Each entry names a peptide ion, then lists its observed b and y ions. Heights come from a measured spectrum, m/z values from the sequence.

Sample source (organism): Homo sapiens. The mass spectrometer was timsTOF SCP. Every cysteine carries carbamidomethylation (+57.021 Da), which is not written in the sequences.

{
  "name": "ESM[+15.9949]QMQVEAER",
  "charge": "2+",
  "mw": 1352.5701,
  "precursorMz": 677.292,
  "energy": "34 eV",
  "peaks": {"304.162": [68, "y2"],"364.117": [19, "b3"],"375.199": [55, "y3"],"492.176": [36, "b4"],"504.241": [66, "y4"],"603.310": [100, "y5"],"623.216": [44, "b5"],"731.368": [91, "y6"],"751.275": [44, "b6"],"850.343": [54, "b7"],"862.409": [44, "y7"],"979.386": [38, "b8"],"990.467": [31, "y8"],"1137.503": [16, "y9"]}
}

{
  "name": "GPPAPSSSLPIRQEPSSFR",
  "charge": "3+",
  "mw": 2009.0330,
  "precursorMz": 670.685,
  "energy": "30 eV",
  "peaks": {"252.134": [17, "b3"],"323.171": [30, "b4"],"420.224": [19, "b5"],"507.256": [22, "b6"],"593.304": [19, "y5"],"594.288": [24, "b7"],"608.825": [29, "y10^2"],"681.320": [6, "b8"],"709.375": [22, "b14^2"],"752.399": [31, "y13^2"],"795.915": [28, "y14^2"],"844.442": [58, "y15^2"],"844.934": [90, "b17^2"],"879.960": [57, "y16^2"],"891.457": [23, "b10"],"928.487": [100, "y17^2"]}
}

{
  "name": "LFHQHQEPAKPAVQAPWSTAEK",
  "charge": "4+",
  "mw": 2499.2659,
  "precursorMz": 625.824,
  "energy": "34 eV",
  "peaks": {"347.193": [67, "y3"],"396.201": [100, "b6^2"],"398.219": [46, "b3"],"409.706": [42, "y7^2"],"448.240": [28, "y4"],"460.722": [75, "b7^2"],"509.249": [49, "b8^2"],"509.254": [58, "y9^2"],"526.277": [83, "b4"],"535.272": [46, "y5"],"544.767": [72, "b9^2"],"608.815": [44, "b10^2"],"663.336": [25, "b5"],"721.352": [35, "y6"],"790.925": [45, "y15^2"],"818.404": [28, "y7"],"889.441": [33, "y8"],"920.437": [61, "b7"],"1017.490": [51, "b8"],"1284.658": [11, "y12"]}
}

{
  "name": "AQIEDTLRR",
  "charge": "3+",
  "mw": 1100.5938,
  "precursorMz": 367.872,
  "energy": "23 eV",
  "peaks": {"273.180": [85, "y4^2"],"330.693": [100, "y5^2"],"331.220": [33, "y2"],"395.214": [87, "y6^2"],"444.304": [71, "y3"],"451.756": [100, "y7^2"],"515.786": [91, "y8^2"],"545.352": [89, "y4"],"789.421": [36, "y6"]}
}

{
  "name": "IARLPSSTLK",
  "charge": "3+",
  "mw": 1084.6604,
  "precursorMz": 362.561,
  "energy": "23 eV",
  "peaks": {"341.230": [32, "b3"],"448.277": [19, "y4"],"451.277": [46, "y8^2"],"454.314": [34, "b4"],"470.285": [76, "b9^2"],"486.795": [100, "y9^2"],"535.309": [36, "y5"],"632.361": [56, "y6"],"745.445": [27, "y7"],"826.478": [36, "b8"]}
}

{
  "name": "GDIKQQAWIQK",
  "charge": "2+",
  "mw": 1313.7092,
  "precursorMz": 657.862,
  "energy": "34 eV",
  "peaks": {"275.171": [60, "y2"],"286.140": [67, "b3"],"388.255": [90, "y3"],"414.235": [100, "b4"],"542.293": [77, "b5"],"574.335": [98, "y4"],"645.372": [88, "y5"],"670.352": [43, "b6"],"741.389": [35, "b7"],"773.430": [38, "y6"],"901.489": [85, "y7"],"927.468": [56, "b8"],"1029.584": [56, "y8"],"1040.552": [37, "b9"]}
}

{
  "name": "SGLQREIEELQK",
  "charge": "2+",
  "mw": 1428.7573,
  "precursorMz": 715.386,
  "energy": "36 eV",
  "peaks": {"386.203": [76, "b4"],"388.255": [87, "y3"],"517.298": [67, "y4"],"646.341": [100, "y5"],"671.347": [43, "b6"],"759.425": [39, "y6"],"784.431": [65, "b7"],"913.474": [52, "b8"],"1042.516": [22, "b9"],"1155.600": [98, "b10"],"1283.659": [61, "b11"]}
}